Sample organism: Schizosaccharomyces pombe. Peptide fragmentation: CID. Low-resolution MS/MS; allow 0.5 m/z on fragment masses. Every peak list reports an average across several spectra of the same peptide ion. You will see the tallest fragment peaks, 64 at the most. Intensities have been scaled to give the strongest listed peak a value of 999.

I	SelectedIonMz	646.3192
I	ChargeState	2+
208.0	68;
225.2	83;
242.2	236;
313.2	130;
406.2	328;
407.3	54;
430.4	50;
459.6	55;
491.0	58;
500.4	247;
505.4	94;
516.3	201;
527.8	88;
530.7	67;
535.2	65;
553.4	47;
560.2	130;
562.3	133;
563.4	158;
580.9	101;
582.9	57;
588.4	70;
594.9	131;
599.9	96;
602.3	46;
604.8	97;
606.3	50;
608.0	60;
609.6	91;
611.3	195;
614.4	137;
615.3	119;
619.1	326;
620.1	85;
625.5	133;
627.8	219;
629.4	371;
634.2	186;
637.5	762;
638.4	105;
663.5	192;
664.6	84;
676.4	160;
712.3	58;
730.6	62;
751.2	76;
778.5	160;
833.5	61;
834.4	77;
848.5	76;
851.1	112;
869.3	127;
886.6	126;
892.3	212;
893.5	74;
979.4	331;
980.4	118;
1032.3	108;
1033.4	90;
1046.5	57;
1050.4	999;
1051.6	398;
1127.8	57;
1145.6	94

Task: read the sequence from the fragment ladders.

The precursor at m/z 646.3192, charge 2+, has a neutral mass of 1290.624 Da.

y ladder, starting at 19.018 for water plus a proton, read from the C-terminus:
y 406.2: +387.2 = an unresolved gap
y 505.4: +99.2 = V
y 562.3: +56.9 = G
y 663.5: +101.2 = T
y 778.5: +115.0 = D
y 892.3: +113.8 = N
y 979.4: +87.1 = S
y 1050.4: +71.0 = A
End of the y ladder to MH+: 241.2 = maybe K/Q + L/I; order not shown

b-ion series, N-terminus onward, starting at 1.007 (a proton):
b2 242.2: +241.2 = maybe K/Q + L/I; order not shown
b3 313.2: +71.0 = A
b 629.4: +316.2 = an unresolved gap
b 886.6: +257.2 = maybe A + W, or E + K/Q, or R + T; order not shown
b 1046.5: +159.9 = maybe C + G; order not shown
b 1145.6: +99.1 = V
Taking water and the last b ion from MH+ leaves 128.0 = K/Q

Combined: [gap 241.2]ASNDTGV[gap 159.9]V(K/Q). These steps give only the mass of each gap.

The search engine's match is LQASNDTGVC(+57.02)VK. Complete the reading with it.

241.2: LQ, 241.143 by calculation
159.9: C(+57.02), 160.031 by calculation
Peptide mass: 1290.624 Da (calculated).

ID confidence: near certain
Assignments: b2-17 225.2, b2 242.2, b3 313.2, y3 406.2, y3 iso1 407.3, y4 505.4, y5 562.3, b6-18 611.3, b6 629.4, p-18^2+ 637.5, y6 663.5, y6 iso1 664.6, b7-18 712.3, y7 778.5, b9-17 869.3, b9 886.6, y8 892.3, y9 979.4, y9 iso1 980.4, b10 1046.5, y10 1050.4, y10 iso1 1051.6, b11 1145.6